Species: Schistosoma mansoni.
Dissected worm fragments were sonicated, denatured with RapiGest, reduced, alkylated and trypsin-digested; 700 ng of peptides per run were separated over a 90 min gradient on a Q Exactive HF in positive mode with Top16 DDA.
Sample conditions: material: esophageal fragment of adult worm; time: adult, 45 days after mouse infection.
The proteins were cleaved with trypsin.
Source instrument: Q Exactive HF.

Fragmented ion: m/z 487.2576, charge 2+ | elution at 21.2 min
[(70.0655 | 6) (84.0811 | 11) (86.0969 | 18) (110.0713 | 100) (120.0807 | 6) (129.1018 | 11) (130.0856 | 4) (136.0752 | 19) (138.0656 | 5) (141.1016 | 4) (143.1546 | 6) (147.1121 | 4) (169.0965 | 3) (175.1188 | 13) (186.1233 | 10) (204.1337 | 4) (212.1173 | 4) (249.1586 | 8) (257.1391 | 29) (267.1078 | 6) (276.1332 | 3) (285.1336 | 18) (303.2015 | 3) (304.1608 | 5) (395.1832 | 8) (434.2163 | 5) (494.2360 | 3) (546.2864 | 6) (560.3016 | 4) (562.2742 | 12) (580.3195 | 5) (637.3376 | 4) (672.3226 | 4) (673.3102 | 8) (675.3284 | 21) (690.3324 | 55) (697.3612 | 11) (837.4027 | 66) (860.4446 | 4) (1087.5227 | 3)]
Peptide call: YLHEQVGK
Reliability: very high
Modifications: none
Chemical formula: C44H68N12O13
Theoretical neutral mass: 972.5029 Da
Precursor error: -2.3 ppm
Cleavages seen: 5 of 7
Observed mass: 972.501 Da
Residues the ladder does not order: Y1-L2, E4-Q5
Peaks accounted for: K-17 immonium at 84.0811, L/I immonium at 86.0969, H immonium at 110.0713, y1-18 at 129.1018, y1-17 at 130.0856, Y immonium at 136.0752, y1 at 147.1121, y2-18 at 186.1233, y2 at 204.1337, a2 at 249.1586, y3 at 303.2015, internal HEQV at 494.2360, y5 at 560.3016, y6 at 697.3612
Likely co-fragmented peptide: HFQQMGAR, charge 2, m/z 487.73; its peaks: y1 at 175.1188, b2 at 285.1336, y4 at 434.2163, y5 at 562.2742, y6 at 690.3324, y7 at 837.4027